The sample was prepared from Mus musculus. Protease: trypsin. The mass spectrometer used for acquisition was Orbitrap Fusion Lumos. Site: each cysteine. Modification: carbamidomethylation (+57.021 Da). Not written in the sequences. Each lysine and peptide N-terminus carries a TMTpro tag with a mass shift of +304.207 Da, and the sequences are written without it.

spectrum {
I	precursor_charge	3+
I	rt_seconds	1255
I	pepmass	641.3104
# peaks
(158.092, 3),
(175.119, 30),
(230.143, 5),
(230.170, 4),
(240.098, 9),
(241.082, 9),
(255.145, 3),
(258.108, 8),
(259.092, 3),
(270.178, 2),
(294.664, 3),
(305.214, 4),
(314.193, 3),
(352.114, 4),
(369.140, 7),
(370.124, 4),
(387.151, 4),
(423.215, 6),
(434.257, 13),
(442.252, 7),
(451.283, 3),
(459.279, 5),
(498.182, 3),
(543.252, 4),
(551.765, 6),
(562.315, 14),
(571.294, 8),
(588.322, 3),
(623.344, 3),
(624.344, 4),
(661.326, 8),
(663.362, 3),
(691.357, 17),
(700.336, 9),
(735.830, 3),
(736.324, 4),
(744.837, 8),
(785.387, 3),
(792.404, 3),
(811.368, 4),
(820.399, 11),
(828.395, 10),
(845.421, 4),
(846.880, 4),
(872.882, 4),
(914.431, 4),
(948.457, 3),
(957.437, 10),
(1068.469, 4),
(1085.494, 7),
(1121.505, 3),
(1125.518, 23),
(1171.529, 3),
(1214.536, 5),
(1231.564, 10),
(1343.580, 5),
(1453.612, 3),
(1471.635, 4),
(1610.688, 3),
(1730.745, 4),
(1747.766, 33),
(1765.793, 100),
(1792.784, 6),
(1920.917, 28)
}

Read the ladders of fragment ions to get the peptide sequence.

In neutral form, the 3+ precursor at m/z 641.3104 has a mass of 1920.909 Da.

y-ion series, C-terminus onward, starting at 19.018 (water plus a proton):
y1 175.119: +156.101 = R
y3 459.279: +284.160 = a gap that could be Q + R
y4 588.322: +129.043 = E
y6 845.421: +257.099 = a gap that could be A + W, or C(+57.02) + P, or E + Q
y ion 1231.564: +386.143 = residues not identified by this step
From: last y ion; to: whole peptide (MH+); difference: 690.35 = residues not identified by this step

Here is the b series, read from the N-terminus and starting from a proton (1.007):
b1 434.257: +433.250 = E with the terminal +304.21
b2 562.315: +128.058 = Q
b3 691.357: +129.042 = E
b4 820.399: +129.042 = E
b5 948.457: +128.058 = Q

Across the two ladders, b 948.457 to the complement of y 845.421: 129.05 = E

Partial sequence: EQEEQE<257.099>E<284.160>R.

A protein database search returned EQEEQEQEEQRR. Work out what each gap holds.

QE weighs 257.101, for the gap of 257.099.
QR weighs 284.160, for the gap of 284.160.
The peptide's calculated mass is 1920.910 Da.

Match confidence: 0.99
Ion assignments:
175.119  y1
459.279  y3
230.143  y3++
588.322  y4
294.664  y4++
845.421  y6
423.215  y6++
551.765  y8++
1231.564  y9
744.837  y11++
434.257  b1
562.315  b2
691.357  b3
820.399  b4
948.457  b5
158.092  y1-NH3
314.193  y2-NH3
442.252  y3-NH3
571.294  y4-NH3
700.336  y5-NH3
828.395  y6-NH3
957.437  y7-NH3
1085.494  y8-NH3
543.252  y8-NH3++
1214.536  y9-NH3
1343.580  y10-NH3
1471.635  y11-NH3
735.830  y11-H2O++
736.324  y11-NH3++
663.362  a3
792.404  a4
240.098  internal QE-H2O
241.082  internal EE-H2O
258.108  internal QE
259.092  internal EE
369.140  internal QEE-H2O
387.151  internal QEE
305.214  cleaved tag